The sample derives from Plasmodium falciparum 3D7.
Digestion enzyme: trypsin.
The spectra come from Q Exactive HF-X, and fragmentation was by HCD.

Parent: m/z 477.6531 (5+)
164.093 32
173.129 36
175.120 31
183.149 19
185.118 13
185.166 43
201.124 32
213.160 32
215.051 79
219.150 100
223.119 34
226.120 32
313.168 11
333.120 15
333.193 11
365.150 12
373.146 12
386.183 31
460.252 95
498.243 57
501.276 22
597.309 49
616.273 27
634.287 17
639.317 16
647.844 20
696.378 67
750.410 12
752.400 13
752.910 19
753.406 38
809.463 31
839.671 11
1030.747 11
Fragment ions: 175.120 y1 +R, 498.243 y4 +AHD, 597.309 y5 +V, 696.378 y6 +V, 809.463 y7 +I, 647.844 y11++, 752.910 y13++ +PL, 219.150 a2
Call: FVEFNKDPLNQDKIVVAHDR
Assignment confidence: 90%
Not ruled out: none
PTMs: none; Calculated monoisotopic mass: 2383.2284 Da; Matched intensity: 35%; Protein: Eukaryotic translation initiation factor 3 subunit I (PF3D7_0716800, Q8IBT2); Precursor neutral mass: 2383.229 Da; Order taken from the database: F1-D7, P8-L9, N10-K13, A17-D19